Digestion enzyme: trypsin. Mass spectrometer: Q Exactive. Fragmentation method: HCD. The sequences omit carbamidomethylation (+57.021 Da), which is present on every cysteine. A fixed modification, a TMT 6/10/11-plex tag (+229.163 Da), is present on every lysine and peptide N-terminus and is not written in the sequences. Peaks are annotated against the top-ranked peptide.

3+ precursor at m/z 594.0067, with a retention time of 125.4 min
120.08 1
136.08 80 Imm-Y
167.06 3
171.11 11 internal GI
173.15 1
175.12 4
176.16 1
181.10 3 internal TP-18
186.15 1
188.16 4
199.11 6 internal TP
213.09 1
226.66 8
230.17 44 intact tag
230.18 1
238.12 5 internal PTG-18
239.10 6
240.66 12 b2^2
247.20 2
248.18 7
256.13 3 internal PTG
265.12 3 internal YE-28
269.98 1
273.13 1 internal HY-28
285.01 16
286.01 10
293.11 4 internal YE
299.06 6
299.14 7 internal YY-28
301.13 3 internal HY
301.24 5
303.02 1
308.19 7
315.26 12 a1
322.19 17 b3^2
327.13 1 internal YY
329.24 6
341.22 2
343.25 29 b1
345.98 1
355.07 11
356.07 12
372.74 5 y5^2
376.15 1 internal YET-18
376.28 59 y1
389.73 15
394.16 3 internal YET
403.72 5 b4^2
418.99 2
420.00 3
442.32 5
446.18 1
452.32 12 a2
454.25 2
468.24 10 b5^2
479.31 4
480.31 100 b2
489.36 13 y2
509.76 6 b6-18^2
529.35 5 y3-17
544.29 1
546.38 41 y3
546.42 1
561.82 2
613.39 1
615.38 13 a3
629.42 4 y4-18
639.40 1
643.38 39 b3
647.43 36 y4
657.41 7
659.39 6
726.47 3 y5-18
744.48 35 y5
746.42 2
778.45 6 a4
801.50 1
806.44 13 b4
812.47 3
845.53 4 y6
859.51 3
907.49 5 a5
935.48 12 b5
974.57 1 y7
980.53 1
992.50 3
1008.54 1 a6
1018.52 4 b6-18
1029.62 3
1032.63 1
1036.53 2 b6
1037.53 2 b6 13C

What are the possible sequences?
LHYYETPTGIK (firm)

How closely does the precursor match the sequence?
Error in ppm: +0.6 (calculated m/z 594.0064).

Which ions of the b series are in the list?
b1, b2, b3, b4, b5 and b6.

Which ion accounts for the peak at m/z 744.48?
The peak at m/z 744.48 belongs to y5, i.e. the last 5 residues (PTGIK), charge 1+.

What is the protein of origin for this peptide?
Trafficking protein particle complex subunit 1 (TRAPPC1, Q9Y5R8), residues 71 to 81.